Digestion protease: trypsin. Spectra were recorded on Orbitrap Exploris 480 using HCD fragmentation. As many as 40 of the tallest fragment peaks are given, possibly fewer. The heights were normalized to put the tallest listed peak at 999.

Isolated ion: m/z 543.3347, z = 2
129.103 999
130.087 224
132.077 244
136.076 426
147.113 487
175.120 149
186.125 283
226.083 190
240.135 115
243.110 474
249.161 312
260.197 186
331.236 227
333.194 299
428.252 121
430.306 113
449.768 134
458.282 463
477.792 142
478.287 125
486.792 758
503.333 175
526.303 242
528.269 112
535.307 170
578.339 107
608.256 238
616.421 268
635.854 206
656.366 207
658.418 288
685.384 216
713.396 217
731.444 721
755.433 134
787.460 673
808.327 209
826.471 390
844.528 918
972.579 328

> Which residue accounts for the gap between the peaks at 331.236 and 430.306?
The two peaks differ by 99.070; this matches valine (V), residue mass 99.068.

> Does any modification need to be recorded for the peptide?
The answer is no.

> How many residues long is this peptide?
The peptide is 10 residues long.

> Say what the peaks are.
* 147.113 = y(1) +K
* 260.197 = y(2) +I
* 331.236 = y(3) +A
* 430.306 = y(4) +V
* 658.418 = y(6) +DI
* 787.460 = y(7) +E
* 458.282 = y(8)++ +K
* 972.579 = y(9) +G
* 486.792 = y(9)++
* 428.252 = b(4)
* 656.366 = b(6) +DI
* 755.433 = b(7) +V
* 826.471 = b(8) +A
* 129.103 = y(1)-H2O
* 130.087 = y(1)-NH3
* 449.768 = y(8)-NH3++
* 477.792 = y(9)-H2O++

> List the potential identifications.
LGKEDIVAIK
Reliability: very high, 99%
Probable second peptide in the scan: NQIDLSLKR (2+, m/z 543.82): y(1) 175.120, b(2) 243.110, y(4) 503.333, y(5) 616.421, y(6) 731.444, y(7) 844.528